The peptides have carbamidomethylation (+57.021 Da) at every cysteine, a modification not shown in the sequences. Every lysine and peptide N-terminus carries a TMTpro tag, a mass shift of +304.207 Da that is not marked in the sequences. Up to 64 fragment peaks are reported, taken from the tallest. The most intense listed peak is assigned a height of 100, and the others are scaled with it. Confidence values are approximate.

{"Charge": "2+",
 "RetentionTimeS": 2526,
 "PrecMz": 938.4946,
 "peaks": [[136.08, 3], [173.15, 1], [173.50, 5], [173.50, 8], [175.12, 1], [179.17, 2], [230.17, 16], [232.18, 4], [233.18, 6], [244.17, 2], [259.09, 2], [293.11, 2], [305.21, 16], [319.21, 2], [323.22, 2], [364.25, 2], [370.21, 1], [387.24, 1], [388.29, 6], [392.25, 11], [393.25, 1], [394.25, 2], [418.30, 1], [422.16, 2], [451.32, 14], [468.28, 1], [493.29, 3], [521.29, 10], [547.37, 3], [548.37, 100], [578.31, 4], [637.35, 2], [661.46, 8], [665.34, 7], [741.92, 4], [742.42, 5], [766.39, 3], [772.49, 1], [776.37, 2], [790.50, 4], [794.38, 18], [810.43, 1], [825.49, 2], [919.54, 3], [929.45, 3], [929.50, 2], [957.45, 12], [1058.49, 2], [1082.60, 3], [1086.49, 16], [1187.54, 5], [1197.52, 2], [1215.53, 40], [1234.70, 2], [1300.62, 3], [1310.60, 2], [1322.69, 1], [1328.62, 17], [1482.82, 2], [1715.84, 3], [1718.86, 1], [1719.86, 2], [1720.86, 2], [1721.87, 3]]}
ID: SEGSEYEEIPK [0.90] / SEGSEYEELPK [0.10]
I/L variants: identical fragment masses.
PTMs: only the fixed ones
Elemental formula: C70[13C]14H132N14[15N]4O29
Calculated mass: 1874.9759 Da
Precursor error: -0.7 ppm
Explained intensity: 78%
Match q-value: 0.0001
Observed mass: 1874.975 Da
Peak identities for the first candidate: y1 at 451.32 | y2 at 548.37 | y3 at 661.46 | y4 at 790.50 | y5 at 919.54 | y6 at 1082.60 | b1 at 392.25 | b2 at 521.29 | b3 at 578.31 | b4 at 665.34 | b5 at 794.38 | b6 at 957.45 | b7 at 1086.49 | b8 at 1215.53 | b9 at 1328.62 | y4-H2O at 772.49 | b5-H2O at 776.37 | b8-H2O at 1197.52 | b9-H2O at 1310.60 | a1 at 364.25 | a2 at 493.29 | a4 at 637.35 | a5 at 766.39 | a6 at 929.45 | a7 at 1058.49 | a8 at 1187.54 | a9 at 1300.62 | precursor-H2O(2+) at 929.50 | int. EE at 259.09 | int. EY at 293.11 | int. EYE at 422.16 | Imm-Y at 136.08 | tag ion at 305.21

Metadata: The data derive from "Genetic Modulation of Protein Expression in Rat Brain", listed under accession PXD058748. The sample derives from Rattus norvegicus. Cleaved with trypsin. MS instrument: Orbitrap Fusion | fragmentation: HCD.